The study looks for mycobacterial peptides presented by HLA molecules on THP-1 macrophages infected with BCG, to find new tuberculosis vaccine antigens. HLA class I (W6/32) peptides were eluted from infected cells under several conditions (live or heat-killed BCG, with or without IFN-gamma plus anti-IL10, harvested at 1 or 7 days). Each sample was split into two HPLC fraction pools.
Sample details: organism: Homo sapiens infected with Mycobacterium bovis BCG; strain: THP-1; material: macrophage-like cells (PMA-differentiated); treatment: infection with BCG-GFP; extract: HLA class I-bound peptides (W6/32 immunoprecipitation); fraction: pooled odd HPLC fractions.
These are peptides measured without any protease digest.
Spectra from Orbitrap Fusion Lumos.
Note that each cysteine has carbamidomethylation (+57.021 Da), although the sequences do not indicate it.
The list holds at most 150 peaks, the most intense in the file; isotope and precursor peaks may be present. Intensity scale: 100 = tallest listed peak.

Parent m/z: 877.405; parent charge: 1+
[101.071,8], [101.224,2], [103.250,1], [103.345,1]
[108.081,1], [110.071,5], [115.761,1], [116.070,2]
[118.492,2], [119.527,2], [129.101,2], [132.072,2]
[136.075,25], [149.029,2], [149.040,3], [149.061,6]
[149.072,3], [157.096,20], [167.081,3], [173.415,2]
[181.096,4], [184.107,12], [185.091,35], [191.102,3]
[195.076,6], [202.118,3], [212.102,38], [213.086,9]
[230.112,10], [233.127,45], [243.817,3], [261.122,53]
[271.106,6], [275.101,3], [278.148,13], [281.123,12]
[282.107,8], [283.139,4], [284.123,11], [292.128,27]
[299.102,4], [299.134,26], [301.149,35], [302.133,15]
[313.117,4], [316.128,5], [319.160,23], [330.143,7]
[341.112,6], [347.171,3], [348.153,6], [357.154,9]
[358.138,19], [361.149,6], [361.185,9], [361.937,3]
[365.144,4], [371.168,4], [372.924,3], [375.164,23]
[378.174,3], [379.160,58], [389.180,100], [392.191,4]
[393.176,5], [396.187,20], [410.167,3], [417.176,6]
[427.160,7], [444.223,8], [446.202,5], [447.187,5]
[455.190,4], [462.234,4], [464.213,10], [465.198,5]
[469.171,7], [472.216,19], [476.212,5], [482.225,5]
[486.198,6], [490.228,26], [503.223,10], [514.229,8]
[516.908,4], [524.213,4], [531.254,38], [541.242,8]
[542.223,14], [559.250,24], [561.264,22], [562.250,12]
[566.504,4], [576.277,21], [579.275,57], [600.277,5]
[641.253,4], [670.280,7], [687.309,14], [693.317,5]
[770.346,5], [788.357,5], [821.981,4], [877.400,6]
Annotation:
m/z 101.07: Q immonium
m/z 136.08: Y immonium
m/z 157.10: a2
m/z 185.09: b2
m/z 191.10: y2
m/z 299.13: b3
m/z 301.15: y3-18
m/z 319.16: y3
m/z 375.16: int NPY
m/z 378.17: b4-18
m/z 379.16: b4-17
m/z 389.18: int PYQ
m/z 393.18: int YQT
m/z 396.19: b4
m/z 464.21: y4-18
m/z 465.20: y4-17
m/z 472.22: int PNPY
m/z 482.23: y4
m/z 490.23: int PYQT
m/z 503.22: int NPYQ
m/z 531.25: a5
m/z 541.24: b5-18
m/z 542.22: b5-17
m/z 559.25: b5
m/z 561.26: y5-18
m/z 562.25: y5-17
m/z 579.28: y5
m/z 600.28: int PNPYQ
m/z 670.28: b6-17
m/z 687.31: b6
m/z 693.32: y6
m/z 770.35: b7-18
m/z 788.36: b7
m/z 877.40: p
Peptide call: SPNPYQTA
Confidence: firm, 99%
PTMs: none | Chemical formula: C38H56N10O14 | Theoretical neutral mass: 876.3977 Da | Matched intensity: 57% | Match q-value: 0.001 | Precursor neutral mass: 876.398 Da | Residues whose order the peaks leave open: S1-P2